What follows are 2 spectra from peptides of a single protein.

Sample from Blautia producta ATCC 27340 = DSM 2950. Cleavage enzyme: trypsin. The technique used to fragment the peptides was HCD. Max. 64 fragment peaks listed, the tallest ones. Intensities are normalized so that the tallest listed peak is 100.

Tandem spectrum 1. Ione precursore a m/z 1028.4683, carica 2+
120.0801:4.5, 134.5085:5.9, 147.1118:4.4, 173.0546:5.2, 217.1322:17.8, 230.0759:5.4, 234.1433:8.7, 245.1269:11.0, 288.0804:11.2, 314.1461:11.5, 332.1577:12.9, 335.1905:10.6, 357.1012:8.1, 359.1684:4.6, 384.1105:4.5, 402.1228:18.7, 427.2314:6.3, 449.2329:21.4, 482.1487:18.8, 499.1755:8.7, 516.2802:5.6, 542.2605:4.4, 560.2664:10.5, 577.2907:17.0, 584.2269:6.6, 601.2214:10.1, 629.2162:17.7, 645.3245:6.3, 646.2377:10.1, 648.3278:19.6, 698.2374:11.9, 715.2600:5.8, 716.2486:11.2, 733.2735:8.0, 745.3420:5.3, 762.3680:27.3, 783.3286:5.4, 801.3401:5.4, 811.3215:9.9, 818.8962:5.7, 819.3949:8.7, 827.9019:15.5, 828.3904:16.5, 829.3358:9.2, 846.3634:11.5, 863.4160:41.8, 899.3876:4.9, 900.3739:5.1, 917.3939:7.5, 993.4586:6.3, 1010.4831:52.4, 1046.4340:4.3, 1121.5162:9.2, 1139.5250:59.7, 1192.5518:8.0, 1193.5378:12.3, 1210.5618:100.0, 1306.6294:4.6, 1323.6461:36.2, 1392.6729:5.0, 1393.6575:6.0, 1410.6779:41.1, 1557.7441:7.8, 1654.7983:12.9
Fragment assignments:
y1	147.1118
y2	234.1433
y3	335.1905
y4	449.2329
y5	577.2907
y6	648.3278
y7	762.3680
y8	863.4160
y9	1010.4831
y10	1139.5250
y11	1210.5618
y12	1323.6461
y13	1410.6779
y14	1557.7441
y15	1654.7983
y15^2+	827.9019
b2	173.0546
b3	288.0804
b4	402.1228
b5	499.1755
b6	646.2377
b7	733.2735
b8	846.3634
b9	917.3939
b10	1046.4340
y5-NH3	560.2664
y7-NH3	745.3420
y9-NH3	993.4586
y10-H2O	1121.5162
y11-H2O	1192.5518
y11-NH3	1193.5378
y12-NH3	1306.6294
y13-H2O	1392.6729
y13-NH3	1393.6575
y15-H2O^2+	818.8962
y15-NH3^2+	819.3949
b4-H2O	384.1105
b5-NH3	482.1487
b6-NH3	629.2162
b7-H2O	715.2600
b7-NH3	716.2486
b8-NH3	829.3358
b9-H2O	899.3876
b9-NH3	900.3739
int. PF-CO	217.1322
int. DN	230.0759
int. PF	245.1269
int. NAQ	314.1461
int. PFS	332.1577
int. NPF	359.1684
int. PFSLA	516.2802
int. PFSLAE	645.3245
immonium F	120.0801
Proposed sequence: DGDNPFSLAEFTNAQNTSK
Confidence: 99%

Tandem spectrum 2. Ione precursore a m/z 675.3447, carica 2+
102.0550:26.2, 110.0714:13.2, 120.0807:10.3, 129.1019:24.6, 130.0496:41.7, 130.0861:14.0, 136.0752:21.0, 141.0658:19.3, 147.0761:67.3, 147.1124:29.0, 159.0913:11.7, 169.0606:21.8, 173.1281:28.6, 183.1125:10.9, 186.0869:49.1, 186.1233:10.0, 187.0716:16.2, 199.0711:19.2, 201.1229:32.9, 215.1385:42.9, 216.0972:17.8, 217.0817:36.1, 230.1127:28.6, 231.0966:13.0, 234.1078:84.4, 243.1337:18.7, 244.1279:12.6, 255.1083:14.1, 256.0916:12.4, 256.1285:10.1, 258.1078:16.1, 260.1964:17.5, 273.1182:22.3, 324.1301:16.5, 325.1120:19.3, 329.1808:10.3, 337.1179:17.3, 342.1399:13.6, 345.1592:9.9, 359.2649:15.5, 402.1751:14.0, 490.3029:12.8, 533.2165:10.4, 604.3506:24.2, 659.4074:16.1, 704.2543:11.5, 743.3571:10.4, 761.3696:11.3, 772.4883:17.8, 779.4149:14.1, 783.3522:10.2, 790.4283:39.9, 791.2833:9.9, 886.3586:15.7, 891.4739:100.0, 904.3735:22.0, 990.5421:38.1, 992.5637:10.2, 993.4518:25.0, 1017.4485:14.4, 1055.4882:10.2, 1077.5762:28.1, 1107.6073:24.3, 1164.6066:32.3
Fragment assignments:
y1	147.1124
y2	260.1964
y3	359.2649
y4	490.3029
y5	604.3506
y6	790.4283
y7	891.4739
y8	990.5421
y9	1077.5762
y10	1164.6066
b2	186.0869
b3	273.1182
y1-H2O	129.1019
y1-NH3	130.0861
b2-NH3	169.0606
b3-H2O	255.1083
b3-NH3	256.0916
b4-H2O	342.1399
int. NMV	345.1592
int. TWN	402.1751
int. TWNM	533.2165
immonium W	159.0913
Proposed sequence: ANSSVTWNMVLK
Confidence: 99%

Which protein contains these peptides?
WxL domain-containing protein (GXM18_15590, A0ABX6JDN2).

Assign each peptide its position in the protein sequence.
ANSSVTWNMVLK (101-112), DGDNPFSLAEFTNAQNTSK (113-131).

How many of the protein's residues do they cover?
Covered residues: 31/166 (19%).